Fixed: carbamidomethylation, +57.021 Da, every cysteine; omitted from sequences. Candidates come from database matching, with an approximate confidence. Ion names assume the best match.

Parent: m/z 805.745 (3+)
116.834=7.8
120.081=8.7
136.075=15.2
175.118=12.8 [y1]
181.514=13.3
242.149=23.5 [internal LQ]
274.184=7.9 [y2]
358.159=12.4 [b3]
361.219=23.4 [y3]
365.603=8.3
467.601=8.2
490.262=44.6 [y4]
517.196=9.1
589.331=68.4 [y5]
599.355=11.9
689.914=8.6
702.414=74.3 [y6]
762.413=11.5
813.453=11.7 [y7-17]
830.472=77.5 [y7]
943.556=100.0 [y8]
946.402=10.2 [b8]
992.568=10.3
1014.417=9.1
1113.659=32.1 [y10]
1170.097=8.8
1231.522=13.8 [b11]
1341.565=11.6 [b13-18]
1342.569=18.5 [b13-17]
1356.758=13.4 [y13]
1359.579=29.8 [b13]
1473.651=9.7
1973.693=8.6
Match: ELDLSNNCLGDAGILQLVESVR
Probability: 99%
Explained intensity: 80%
Cleavages seen: 14 of 21
Species: Homo sapiens

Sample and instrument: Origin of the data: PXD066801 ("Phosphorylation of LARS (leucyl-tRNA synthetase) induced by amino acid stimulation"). Source organism: Homo sapiens. Experimental condition: strain: HEK293T; material: cells; genotype: overexpression of FLAG-tagged LARS; extract: anti-FLAG affinity purification, in-gel digest of LARS band. Proteolysis: trypsin. Mass spectrometer: Orbitrap Eclipse.